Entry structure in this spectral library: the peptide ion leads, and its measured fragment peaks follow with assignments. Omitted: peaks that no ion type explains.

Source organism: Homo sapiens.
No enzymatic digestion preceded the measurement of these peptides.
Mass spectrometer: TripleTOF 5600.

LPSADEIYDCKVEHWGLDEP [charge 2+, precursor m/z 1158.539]
136.0760 100 immonium Y
211.1470 55 b2
256.1310 30 internal PSA
298.1750 42 b3
369.2070 78 b4
371.1600 69 internal PSAD
484.2540 38 b5
500.1960 89 internal PSADE
585.2870 42 a6
613.2880 50 b6
716.3290 36 y6
726.3570 38 b7
853.3840 32 y7
1312.5959 36 y11
1334.6310 33 b12
1427.6370 38 y12
1956.9810 40 b17
2071.9500 56 b18
2201.0000 67 b19
ID confidence: 99%

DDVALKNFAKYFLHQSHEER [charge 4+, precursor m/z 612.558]
110.0740 43 immonium H
120.0830 37 immonium F
136.0760 28 immonium Y
175.1200 25 y1
203.0660 34 a2
231.0620 77 b2
234.1260 18 internal NF-CO
262.1170 13 internal NF
283.1450 18 internal YF-CO
302.1350 21 a3
304.1640 56 y2
311.1390 13 internal YF
330.1320 51 b3
333.1620 12 internal NFA
401.1640 30 b4
433.2060 22 y3
570.2650 39 y4
645.3200 14 y15^3
657.2940 100 y5
673.3080 18 y10^2
756.4000 15 b7
767.3459 24 y6-H2O
768.3170 13 y6-NH3
785.3560 98 y6
903.4150 14 y14^2
922.4120 80 y7
1035.5050 32 y8
1182.5570 49 y9
1345.6230 28 y10
1473.7371 37 y11
1544.7600 26 y12
1662.8879 15 b14
1691.8210 21 y13
1805.8840 63 y14
1933.9580 43 y15
2047.0880 28 y16
2100.0710 12 y17-H2O
2118.0959 93 y17
2217.1470 27 y18
ID confidence: 99%